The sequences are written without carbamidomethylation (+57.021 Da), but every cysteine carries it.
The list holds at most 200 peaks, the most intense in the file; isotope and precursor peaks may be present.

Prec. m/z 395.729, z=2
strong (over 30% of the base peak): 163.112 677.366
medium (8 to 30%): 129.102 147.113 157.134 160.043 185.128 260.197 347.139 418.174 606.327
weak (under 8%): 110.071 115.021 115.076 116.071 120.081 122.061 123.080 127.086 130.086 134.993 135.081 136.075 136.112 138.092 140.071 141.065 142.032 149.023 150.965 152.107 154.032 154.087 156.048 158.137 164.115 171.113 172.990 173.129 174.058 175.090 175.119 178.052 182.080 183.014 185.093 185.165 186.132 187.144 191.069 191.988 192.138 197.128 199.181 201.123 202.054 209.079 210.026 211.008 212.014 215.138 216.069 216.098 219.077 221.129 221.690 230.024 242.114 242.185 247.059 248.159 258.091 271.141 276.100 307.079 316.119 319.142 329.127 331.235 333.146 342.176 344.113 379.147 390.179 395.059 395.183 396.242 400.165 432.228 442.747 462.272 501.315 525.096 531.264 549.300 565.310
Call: IAGSMAIK, probability 99%
Modifications: none; Molecular formula: C34H63N9O10S; Calculated monoisotopic mass: 789.4419 Da; Share of listed intensity explained: 36%; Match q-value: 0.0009; Protein match: Elongation factor G (fusA, Q31PV4); Protein positions: 583-590; Species: Synechococcus elongatus; Order not shown by the fragments: none
Fragment ions: y1-H2O at 129.102, y1-NH3 at 130.086, y1 at 147.113, a2 at 157.134, a2 isotope at 158.137, b2 at 185.128, b2 isotope at 186.132, int. AGS at 216.098, y2-H2O at 242.185, int. GSM-H2O at 258.091, y2 at 260.197, int. GSM at 276.100, y3 at 331.235, int. AGSM at 347.139, y4 at 462.272, b6 at 531.264, y5 at 549.300, y6 at 606.327, y7 at 677.366

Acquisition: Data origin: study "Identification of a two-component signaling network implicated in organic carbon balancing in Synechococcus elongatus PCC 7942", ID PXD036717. Sample: Synechococcus elongatus PCC 7942 = FACHB-805. The study looks for two-component signaling proteins in Synechococcus elongatus PCC 7942 that may sense sugar or energy status, using a strain engineered to export sucrose (CscB-SPS). Proximity labeling with APEX2 fused to RpaA, CikB, ManS or NblS mapped the protein interactors of each factor against the parent strain without the fusion. The runs here are combined search outputs for each bait-versus-control comparison. Experimental condition: strain: PCC 7942; material: cells; genotype: sucrose export strain (CscB-SPS); extract: streptavidin-enriched biotinylated proteins; comparison: ManS-APEX2 bait versus parent strain without fusion. Peptides were generated by digestion with trypsin. The instrument was Q Exactive. Multiply charged fragments may be listed at their singly charged m/z, since the data were charge-deconvoluted.